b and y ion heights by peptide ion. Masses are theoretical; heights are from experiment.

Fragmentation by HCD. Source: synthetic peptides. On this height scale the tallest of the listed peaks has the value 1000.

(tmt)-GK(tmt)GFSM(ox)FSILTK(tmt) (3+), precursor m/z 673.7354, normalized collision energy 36
```text
{1643.923, 80} = b11
{1316.707, 20} = b8
{1171.659, 40} = y8
{1082.607, 20} = b6
{937.592, 250} = y6
{935.571, 80} = b5
{848.539, 60} = b4
{822.465, 50} = b11^2+
{790.524, 450} = y5
{771.941, 170} = b10^2+
{715.399, 210} = b9^2+
{703.492, 430} = y4
{659.868, 50} = y9^2+
{658.857, 520} = b8^2+
{644.450, 20} = b2
{615.341, 210} = b7^2+
{590.407, 1000} = y3
{542.817, 20} = y7^2+
{541.807, 250} = b6^2+
{477.323, 910} = y2
{468.289, 390} = b5^2+
{424.773, 170} = b4^2+
{376.276, 550} = y1
{351.239, 40} = b3^2+
{322.728, 40} = b2^2+
{287.192, 40} = b1
```

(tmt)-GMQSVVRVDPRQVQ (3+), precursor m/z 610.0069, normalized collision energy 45
```text
{831.460, 70} = b6
{732.391, 150} = b5
{705.894, 30} = y12^2+
{649.858, 30} = b10^2+
{633.323, 280} = b4
{627.357, 1000} = y5
{601.332, 610} = b9^2+
{546.291, 190} = b3
{543.818, 30} = b8^2+
{530.305, 40} = y4
{494.284, 180} = b7^2+
{418.232, 120} = b2
{287.192, 60} = b1
{246.145, 40} = y2
{147.076, 180} = y1
```

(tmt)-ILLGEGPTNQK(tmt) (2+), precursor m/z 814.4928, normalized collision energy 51
```text
{812.508, 20} = b6
{755.486, 30} = b5
{719.425, 10} = y4
{626.444, 80} = b4
{618.377, 30} = y3
{569.422, 100} = b3
{504.334, 50} = y2
{456.338, 410} = b2
{376.276, 140} = y1
{343.254, 1000} = b1
```

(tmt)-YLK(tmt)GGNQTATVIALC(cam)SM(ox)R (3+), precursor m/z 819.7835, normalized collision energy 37
```text
{888.525, 290} = b13^2+
{866.422, 100} = y7
{863.576, 90} = b3
{853.006, 350} = b12^2+
{796.464, 420} = b11^2+
{753.338, 70} = y6
{746.930, 1000} = b10^2+
{696.406, 710} = b9^2+
{660.887, 670} = b8^2+
{610.364, 670} = b7^2+
{546.334, 420} = b6^2+
{506.318, 190} = b2
{489.313, 120} = b5^2+
{460.802, 60} = b4^2+
{432.291, 180} = b3^2+
{393.234, 460} = b1
{175.119, 420} = y1
```

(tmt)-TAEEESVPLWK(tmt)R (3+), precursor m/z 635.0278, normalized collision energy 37
```text
{1501.821, 30} = y10
{1372.779, 50} = y9
{1371.699, 10} = b10
{1243.736, 60} = y8
{1185.620, 60} = b9
{1114.693, 100} = y7
{1072.536, 10} = b8
{1027.661, 60} = y6
{975.483, 350} = b7
{928.593, 910} = y5
{876.415, 900} = b6
{864.982, 400} = b11^2+
{831.540, 80} = y4
{789.383, 660} = b5
{786.933, 390} = y11^2+
{751.414, 150} = y10^2+
{718.456, 110} = y3
{686.893, 250} = y9^2+
{660.340, 660} = b4
{622.372, 370} = y8^2+
{557.850, 590} = y7^2+
{532.377, 70} = y2
{531.298, 530} = b3
{514.334, 140} = y6^2+
{464.800, 1000} = y5^2+
{416.274, 20} = y4^2+
{402.255, 230} = b2
{359.732, 90} = y3^2+
{331.218, 300} = b1
{266.692, 40} = y2^2+
{175.119, 660} = y1
```

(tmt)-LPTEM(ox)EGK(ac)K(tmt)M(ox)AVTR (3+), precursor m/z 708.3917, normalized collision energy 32
```text
{946.475, 10} = b6
{890.960, 50} = y13^2+
{765.934, 20} = b9^2+
{670.397, 90} = b4
{653.871, 20} = y9^2+
{593.308, 10} = y5
{589.350, 80} = y8^2+
{541.355, 30} = b3
{446.272, 60} = y4
{440.307, 10} = b2
{375.235, 30} = y3
{343.254, 1000} = b1
{276.167, 50} = y2
{175.119, 260} = y1
```

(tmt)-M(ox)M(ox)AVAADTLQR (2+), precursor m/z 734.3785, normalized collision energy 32
```text
{1293.638, 20} = b10
{1091.551, 70} = y10
{1052.495, 30} = b8
{951.448, 150} = b7
{944.516, 150} = y9
{873.479, 90} = y8
{836.421, 20} = b6
{774.410, 160} = y7
{765.384, 30} = b5
{694.347, 90} = b4
{632.336, 40} = y5
{595.278, 30} = b3
{524.241, 20} = b2
{517.309, 1000} = y4
{416.262, 40} = y3
{377.206, 100} = b1
{303.178, 30} = y2
{175.119, 300} = y1
```

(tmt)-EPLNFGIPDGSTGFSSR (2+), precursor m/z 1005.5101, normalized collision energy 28
```text
{1651.807, 180} = y16
{1554.755, 10} = y15
{1441.671, 60} = y14
{1327.628, 80} = y13
{1212.646, 350} = b9
{1180.559, 120} = y12
{1123.538, 30} = y11
{1010.454, 610} = y10
{1000.567, 450} = b7
{887.482, 160} = b6
{830.461, 130} = b5
{826.407, 120} = y16^2+
{798.374, 830} = y8
{721.339, 10} = y14^2+
{683.393, 170} = b4
{654.321, 30} = y6
{569.350, 100} = b3
{553.273, 30} = y5
{496.251, 20} = y4
{456.266, 40} = b2
{359.213, 1000} = b1
{349.183, 30} = y3
{262.151, 20} = y2
{175.119, 70} = y1
```

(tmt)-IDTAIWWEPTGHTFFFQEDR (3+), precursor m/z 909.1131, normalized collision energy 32
```text
{1610.723, 110} = y13
{1481.681, 620} = y12
{1384.628, 100} = y11
{1283.580, 110} = y10
{1276.110, 70} = b19^2+
{1244.651, 430} = b8
{1226.559, 130} = y9
{1218.597, 50} = b18^2+
{1115.609, 310} = b7
{1089.500, 380} = y8
{988.452, 290} = y7
{929.529, 790} = b6
{898.905, 60} = y14^2+
{869.444, 110} = b13^2+
{841.384, 160} = y6
{818.920, 70} = b12^2+
{805.865, 40} = y13^2+
{743.450, 1000} = b5
{741.344, 680} = y12^2+
{694.315, 100} = y5
{692.818, 50} = y11^2+
{642.294, 80} = y10^2+
{630.366, 400} = b4
{613.783, 80} = y9^2+
{559.329, 70} = b3
{547.247, 40} = y4
{458.281, 130} = b2
{419.188, 30} = y3
{343.254, 300} = b1
{290.146, 100} = y2
{175.119, 270} = y1
```

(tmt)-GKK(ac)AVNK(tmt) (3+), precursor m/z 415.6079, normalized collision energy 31
```text
{660.424, 110} = y4
{656.429, 70} = b4
{589.387, 210} = y3
{585.392, 70} = b3
{490.319, 1000} = y2
{415.768, 130} = y5^2+
{415.287, 250} = b2
{378.252, 10} = b5^2+
{376.276, 190} = y1
{330.716, 210} = y4^2+
{328.718, 50} = b4^2+
{295.197, 10} = y3^2+
{293.200, 330} = b3^2+
```

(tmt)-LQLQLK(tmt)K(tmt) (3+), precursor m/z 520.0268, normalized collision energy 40
```text
{1215.819, 60} = y6
{1087.760, 160} = y5
{974.676, 220} = y4
{846.618, 260} = y3
{825.540, 270} = b5
{733.534, 250} = y2
{712.456, 550} = b4
{608.413, 800} = y6^2+
{591.902, 200} = b6^2+
{584.397, 400} = b3
{544.384, 490} = y5^2+
{487.842, 320} = y4^2+
{471.313, 1000} = b2
{423.812, 210} = y3^2+
{376.276, 880} = y1
{367.270, 90} = y2^2+
{343.254, 860} = b1
```